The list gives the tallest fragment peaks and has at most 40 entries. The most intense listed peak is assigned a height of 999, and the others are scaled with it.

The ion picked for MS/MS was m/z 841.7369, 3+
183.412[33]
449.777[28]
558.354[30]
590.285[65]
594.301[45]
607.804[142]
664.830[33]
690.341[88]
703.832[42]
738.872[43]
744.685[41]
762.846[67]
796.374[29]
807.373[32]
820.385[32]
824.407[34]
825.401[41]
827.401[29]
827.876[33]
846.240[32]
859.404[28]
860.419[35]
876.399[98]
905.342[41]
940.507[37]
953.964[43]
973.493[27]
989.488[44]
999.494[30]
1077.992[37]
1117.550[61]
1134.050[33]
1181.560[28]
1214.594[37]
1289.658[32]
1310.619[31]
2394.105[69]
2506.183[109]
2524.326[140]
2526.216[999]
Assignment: KELEQQEYFNPQIADEEREK
Estimated confidence: 0.90
Other contenders: -
Mass error: -1.4 ppm
Share of listed intensity explained: 21%
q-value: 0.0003
Identified fragments: 607.804 -> y(10)^2+, 664.830 -> y(11)^2+, 690.341 -> y(5), 703.832 -> b(11)^2+, 824.407 -> b(13)^2+, 876.399 -> y(7), 989.488 -> y(8), 1117.550 -> y(9), 1214.594 -> y(10), 1310.619 -> y(11)-H2O

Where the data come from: Origin (species): Nicotiana benthamiana. Enzymatic digestion was performed using trypsin.